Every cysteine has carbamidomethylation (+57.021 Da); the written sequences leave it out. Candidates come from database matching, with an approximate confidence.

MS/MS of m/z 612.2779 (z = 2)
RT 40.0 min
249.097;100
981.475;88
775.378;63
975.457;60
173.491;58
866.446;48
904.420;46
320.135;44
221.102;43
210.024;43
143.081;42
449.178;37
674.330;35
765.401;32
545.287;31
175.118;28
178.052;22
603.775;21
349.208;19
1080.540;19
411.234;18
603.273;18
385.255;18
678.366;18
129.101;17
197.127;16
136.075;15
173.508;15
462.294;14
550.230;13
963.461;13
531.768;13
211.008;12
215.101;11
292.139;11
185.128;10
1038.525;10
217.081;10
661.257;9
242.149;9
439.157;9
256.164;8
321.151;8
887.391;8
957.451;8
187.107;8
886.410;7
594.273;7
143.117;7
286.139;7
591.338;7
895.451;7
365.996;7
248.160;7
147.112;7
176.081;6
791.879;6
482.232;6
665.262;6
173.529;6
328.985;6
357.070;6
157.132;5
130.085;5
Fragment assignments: 175.118: y_1 | 221.102: a_2 | 249.097: b_2 | 292.139: a_3 | 320.135: b_3 | 385.255: y_3 | 449.178: b_4 | 545.287: y_4 | 550.230: b_5 | 603.273: parent-H2O^2+ | 603.775: parent-H2O^2+ isotope | 661.257: b_6-H2O | 674.330: y_5 | 775.378: y_6 | 886.410: y_7-H2O | 887.391: y_7-NH3 | 904.420: y_7 | 957.451: y_8-H2O | 975.457: y_8
Top hit: (pyro)-QHAETECPLR
Certainty: firm
Other possibilities: none found
Modified residues: cyclisation to pyroglutamate on the N-terminus; Precursor error: +1.0 ppm; Cleavages seen: 7 of 9; Protein: TRAF-type zinc finger domain-containing protein 1 (Trafd1, Q3UDK1); Protein positions: 77-86; Precursor neutral mass: 1222.541 Da; Residues whose order the peaks leave open: Q1-H2, P8-L9

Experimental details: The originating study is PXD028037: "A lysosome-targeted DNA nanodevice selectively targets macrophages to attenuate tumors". In terms of species, the sample is from Mus musculus. Cleaved with trypsin. Note that the data were acquired on Orbitrap Fusion Lumos with HCD fragmentation.